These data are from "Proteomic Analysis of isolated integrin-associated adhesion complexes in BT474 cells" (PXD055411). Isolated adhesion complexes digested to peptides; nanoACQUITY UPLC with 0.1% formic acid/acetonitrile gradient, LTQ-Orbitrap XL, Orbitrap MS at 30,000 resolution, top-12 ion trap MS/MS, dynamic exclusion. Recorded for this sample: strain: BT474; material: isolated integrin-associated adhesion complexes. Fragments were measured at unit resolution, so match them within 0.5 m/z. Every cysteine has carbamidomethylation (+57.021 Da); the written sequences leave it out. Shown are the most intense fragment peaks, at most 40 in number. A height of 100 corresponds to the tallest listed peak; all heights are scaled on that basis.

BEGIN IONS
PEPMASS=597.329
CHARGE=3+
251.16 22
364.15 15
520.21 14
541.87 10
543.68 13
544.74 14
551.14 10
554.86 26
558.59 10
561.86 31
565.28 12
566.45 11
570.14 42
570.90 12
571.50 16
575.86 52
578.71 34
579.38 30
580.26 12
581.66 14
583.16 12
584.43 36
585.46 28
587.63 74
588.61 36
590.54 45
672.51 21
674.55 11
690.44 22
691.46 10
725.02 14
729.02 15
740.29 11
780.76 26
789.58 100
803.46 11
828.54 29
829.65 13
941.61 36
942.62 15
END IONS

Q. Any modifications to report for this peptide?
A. Yes, record oxidation on K5.

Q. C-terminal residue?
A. The residue is lysine (K).

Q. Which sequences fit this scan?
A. VLETK[+15.9949]WTLLQEQGTK
Match probability: 98%

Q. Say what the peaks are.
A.
690.44,y6+
803.46,y7+
674.55,y11++
725.02,y12++
789.58,y13++
587.63,b5+
551.14,b9++
541.87,b9-H2O++
588.61,b5+ M+1
691.46,y6+ M+1

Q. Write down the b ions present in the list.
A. b5 and b9.

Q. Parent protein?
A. Keratin, type II cytoskeletal 6A (KRT6A, P02538), residues 190 to 204.

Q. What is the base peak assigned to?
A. m/z 789.58 is due to y13++, that is, the last 13 residues (ETKWTLLQEQGTK), charge 2+.

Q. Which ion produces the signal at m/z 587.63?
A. The signal at m/z 587.63 is annotated b5+: the first 5 residues (VLETK), charge 1+.